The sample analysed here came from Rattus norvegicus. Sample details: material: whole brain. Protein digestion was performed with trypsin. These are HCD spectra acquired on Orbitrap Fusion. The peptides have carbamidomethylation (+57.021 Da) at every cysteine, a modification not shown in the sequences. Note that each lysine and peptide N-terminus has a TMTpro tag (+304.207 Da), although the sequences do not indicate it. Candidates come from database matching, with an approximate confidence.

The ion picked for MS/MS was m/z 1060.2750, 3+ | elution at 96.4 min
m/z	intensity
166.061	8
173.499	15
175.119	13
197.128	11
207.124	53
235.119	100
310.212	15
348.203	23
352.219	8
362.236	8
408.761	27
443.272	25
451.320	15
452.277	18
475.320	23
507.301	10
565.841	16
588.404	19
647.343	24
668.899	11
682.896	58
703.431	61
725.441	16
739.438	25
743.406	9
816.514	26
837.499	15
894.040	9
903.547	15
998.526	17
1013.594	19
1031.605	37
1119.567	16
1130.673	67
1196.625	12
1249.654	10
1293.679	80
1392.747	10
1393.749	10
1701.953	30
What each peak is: 175.119: y1; 743.406: y7; 998.526: y10; 1196.625: y12; 1293.679: y13; 647.343: y13^2; 1392.747: y14; 1701.953: y17; 362.236: b1; 475.320: b2; 588.404: b3; 703.431: b4; 816.514: b5; 903.547: b6; 1031.605: b7; 1130.673: b8; 682.896: b10^2; 739.438: b11^2; 837.499: b13^2; 894.040: b14^2; 1013.594: b7-H2O; 197.128: internal VP; 207.124: internal PH-CO; 235.119: internal PH; 310.212: internal LPV; 348.203: internal PHL; 1393.749: y14 M+1
Best candidate: GIIDLSQVPHLPVLVPPTPGTPATAIDR - very high, 99%
Modifications: only the fixed ones
Theoretical neutral mass: 3177.8086 Da
Matched intensity: 80%
Bond coverage: 17 of 27
Organism: Rattus norvegicus
Observed mass: 3177.803 Da
Stretches of unproven order: P9-H10, P12-V13, P17-T18, P19-T21, P22-D27